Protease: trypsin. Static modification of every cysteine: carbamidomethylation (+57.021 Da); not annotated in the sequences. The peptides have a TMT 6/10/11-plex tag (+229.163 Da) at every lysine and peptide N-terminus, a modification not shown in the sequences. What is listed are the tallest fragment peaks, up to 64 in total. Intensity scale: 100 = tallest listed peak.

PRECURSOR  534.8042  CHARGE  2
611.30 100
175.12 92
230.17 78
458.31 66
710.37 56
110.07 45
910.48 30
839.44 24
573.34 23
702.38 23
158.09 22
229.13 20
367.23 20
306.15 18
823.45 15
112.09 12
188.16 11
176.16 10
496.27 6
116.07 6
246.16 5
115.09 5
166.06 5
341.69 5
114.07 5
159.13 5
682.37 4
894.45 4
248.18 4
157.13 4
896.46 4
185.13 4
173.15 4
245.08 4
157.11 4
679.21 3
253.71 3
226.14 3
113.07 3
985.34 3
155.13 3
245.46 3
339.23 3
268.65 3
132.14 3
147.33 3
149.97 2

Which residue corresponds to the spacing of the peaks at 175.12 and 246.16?
Gap 71.04: alanine (A), residue mass 71.04.

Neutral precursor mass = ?
1067.594 Da, i.e. (m/z − 1.00728) × 2.

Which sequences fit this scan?
HEDVIAR (confidence 99%)

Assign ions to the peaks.
110.07 (imm. H), 112.09 (imm. R-NH3), 157.11 (y1-H2O), 157.13 (IA-CO internal), 158.09 (y1-NH3), 175.12 (y1), 185.13 (IA internal), 229.13 (y2-NH3), 230.17 (whole tag), 245.08 (ED internal), 246.16 (y2), 339.23 (a1), 367.23 (b1), 458.31 (y4), 496.27 (b2), 573.34 (y5), 611.30 (b3), 682.37 (a4), 702.38 (y6), 710.37 (b4), 823.45 (b5)

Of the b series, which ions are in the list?
b1, b2, b3, b4 and b5.

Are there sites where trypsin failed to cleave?
None were missed.

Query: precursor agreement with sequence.
A theoretical m/z of 534.8036 puts the error at +1.1 ppm.

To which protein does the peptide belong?
Serine/threonine-protein kinase/endoribonuclease IRE1 (ERN1, O75460), residues 800 to 806.